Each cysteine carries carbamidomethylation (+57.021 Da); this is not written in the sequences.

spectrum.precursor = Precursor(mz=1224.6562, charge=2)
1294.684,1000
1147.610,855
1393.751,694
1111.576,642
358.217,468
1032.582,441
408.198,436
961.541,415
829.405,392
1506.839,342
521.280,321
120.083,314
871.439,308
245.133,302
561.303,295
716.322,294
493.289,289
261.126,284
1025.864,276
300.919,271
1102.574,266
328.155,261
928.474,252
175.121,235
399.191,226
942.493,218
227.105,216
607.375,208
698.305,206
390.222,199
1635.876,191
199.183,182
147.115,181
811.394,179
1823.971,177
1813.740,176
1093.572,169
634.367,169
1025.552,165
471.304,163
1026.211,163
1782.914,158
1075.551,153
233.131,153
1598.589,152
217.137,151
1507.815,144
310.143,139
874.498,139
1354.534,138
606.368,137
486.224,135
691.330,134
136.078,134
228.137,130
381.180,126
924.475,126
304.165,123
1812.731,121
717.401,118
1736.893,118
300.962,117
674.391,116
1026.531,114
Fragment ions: F immonium (120.083) | y1 (175.121) | a2 (199.183) | PE internal (227.105) | y2 (304.165) | PET-H2O internal (310.143) | PET internal (328.155) | PETA internal (399.191) | PETAS internal (486.224) | y5 (561.303) | y6 (674.391) | b9-H2O (924.475) | b9 (942.493) | y9 (961.541) | y10 (1032.582) | y21-H2O++ (1102.574) | y21++ (1111.576) | y11 (1147.610) | y12 (1294.684) | y13 (1393.751) | y14 (1506.839) | y15 (1635.876) | y17 (1823.971)
Interpretation: LIPETASTEIVFN(+0.98)ASSLLGSIER (secure, 99%)
Mods: deamidation on N13 | Monoisotopic mass: 2447.2795 Da | Residues the ladder does not order: P3-A6, S7-T8, S15-L17, G19-I21

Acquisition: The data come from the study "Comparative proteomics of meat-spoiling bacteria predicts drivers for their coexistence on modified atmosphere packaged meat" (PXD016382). Sample details: material: bacterial cells; medium: meat simulation medium; time: exponential growth phase. Protease used: trypsin. Recorded with HCD fragmentation (instrument: Q Exactive HF-X).